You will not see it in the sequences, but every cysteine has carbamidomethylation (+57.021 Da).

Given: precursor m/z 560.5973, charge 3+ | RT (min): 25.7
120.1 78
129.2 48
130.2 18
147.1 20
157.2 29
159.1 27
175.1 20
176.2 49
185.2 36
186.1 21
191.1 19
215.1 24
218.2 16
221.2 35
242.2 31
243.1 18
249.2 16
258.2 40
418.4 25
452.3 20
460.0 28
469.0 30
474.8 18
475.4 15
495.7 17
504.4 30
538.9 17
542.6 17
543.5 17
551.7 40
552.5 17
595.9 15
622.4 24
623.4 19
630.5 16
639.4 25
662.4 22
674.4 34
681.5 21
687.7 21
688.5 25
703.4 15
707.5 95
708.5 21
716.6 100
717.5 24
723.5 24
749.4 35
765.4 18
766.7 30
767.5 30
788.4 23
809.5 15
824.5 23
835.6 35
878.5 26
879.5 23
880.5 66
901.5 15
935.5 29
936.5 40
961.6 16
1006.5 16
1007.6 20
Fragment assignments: 120.1 immonium F, 157.2 y1-H2O, 175.1 y1, 215.1 y2-NH3, 221.2 a2, 249.2 b2, 452.3 y4, 538.9 y10++, 595.9 y11++, 622.4 y6, 639.4 y12++, 687.7 y13++, 716.6 y14++, 723.5 y7, 766.7 y15++, 824.5 y8, 961.6 y9
Putative peptide: FTGPSNDHTTGLGYGR
Assignment confidence: 99%
Other contenders: none close
Modified residues: none; Chemical formula: C72H106N22O25; Monoisotopic mass: 1678.7699 Da; Precursor error: +0.1 ppm; Share of listed intensity explained: 29%; Cleavages seen: 12 of 15; Protein: MAM domain-containing protein (A0A913XHK4); Taxon: Exaiptasia diaphana; Order taken from the database: G11-L12, G13-G15

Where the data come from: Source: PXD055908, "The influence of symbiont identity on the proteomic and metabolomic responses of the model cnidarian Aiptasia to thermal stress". This one is from Exaiptasia diaphana. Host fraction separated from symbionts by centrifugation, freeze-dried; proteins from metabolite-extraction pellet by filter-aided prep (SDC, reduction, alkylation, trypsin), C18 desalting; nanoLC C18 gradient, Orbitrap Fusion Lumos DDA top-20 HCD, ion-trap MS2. Conditions of this sample: material: host tissue fraction (symbionts removed). The digesting enzyme was trypsin. Spectra were acquired by HCD fragmentation; the instrument was Orbitrap Fusion Lumos. Fragments were measured at unit resolution, so match them within 0.5 m/z.